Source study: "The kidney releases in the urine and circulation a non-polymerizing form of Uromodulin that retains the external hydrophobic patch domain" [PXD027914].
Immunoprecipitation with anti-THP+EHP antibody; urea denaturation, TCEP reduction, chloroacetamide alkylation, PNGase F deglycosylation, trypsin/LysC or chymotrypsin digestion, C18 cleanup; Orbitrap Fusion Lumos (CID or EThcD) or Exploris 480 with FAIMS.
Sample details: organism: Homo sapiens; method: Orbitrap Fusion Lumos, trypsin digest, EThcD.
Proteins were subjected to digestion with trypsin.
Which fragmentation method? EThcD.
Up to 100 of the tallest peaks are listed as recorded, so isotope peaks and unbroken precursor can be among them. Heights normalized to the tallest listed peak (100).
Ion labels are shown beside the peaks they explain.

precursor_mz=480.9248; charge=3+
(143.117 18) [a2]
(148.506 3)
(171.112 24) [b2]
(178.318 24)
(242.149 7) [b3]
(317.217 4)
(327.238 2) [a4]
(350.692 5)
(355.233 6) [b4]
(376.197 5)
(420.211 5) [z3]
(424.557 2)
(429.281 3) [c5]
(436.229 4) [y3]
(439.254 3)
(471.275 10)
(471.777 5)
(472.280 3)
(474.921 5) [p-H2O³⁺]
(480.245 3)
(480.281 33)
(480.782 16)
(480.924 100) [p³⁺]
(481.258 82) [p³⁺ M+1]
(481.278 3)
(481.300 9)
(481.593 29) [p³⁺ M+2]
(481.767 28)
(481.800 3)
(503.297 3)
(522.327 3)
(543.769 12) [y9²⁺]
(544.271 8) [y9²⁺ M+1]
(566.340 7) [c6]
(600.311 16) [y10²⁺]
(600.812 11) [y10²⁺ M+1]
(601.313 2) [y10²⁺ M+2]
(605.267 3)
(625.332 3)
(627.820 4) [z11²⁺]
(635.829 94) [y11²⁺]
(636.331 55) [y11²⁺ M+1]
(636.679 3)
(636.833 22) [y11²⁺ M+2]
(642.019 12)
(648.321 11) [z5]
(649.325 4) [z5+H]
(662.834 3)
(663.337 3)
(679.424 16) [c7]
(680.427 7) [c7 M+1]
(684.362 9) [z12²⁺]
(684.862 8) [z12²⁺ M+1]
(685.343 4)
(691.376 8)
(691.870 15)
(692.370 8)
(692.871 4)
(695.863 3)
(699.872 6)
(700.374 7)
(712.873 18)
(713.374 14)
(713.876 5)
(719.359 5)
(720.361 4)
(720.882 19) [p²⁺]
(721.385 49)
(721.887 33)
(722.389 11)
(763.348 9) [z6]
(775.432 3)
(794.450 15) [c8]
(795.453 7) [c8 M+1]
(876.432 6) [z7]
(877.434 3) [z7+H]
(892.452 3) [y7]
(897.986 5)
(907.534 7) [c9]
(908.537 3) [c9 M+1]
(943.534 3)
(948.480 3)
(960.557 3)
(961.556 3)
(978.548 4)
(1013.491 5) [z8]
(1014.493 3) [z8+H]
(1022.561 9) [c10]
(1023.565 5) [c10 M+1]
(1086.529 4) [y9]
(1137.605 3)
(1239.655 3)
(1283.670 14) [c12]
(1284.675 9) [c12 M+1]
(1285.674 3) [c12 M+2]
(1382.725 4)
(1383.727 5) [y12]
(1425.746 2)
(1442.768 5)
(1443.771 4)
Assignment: GLALGHLDLDNFR [0.50] or GIALGHLDLDNFR [0.50]
Leucine and isoleucine cannot be told apart here.
Neutral mass: 1439.753 Da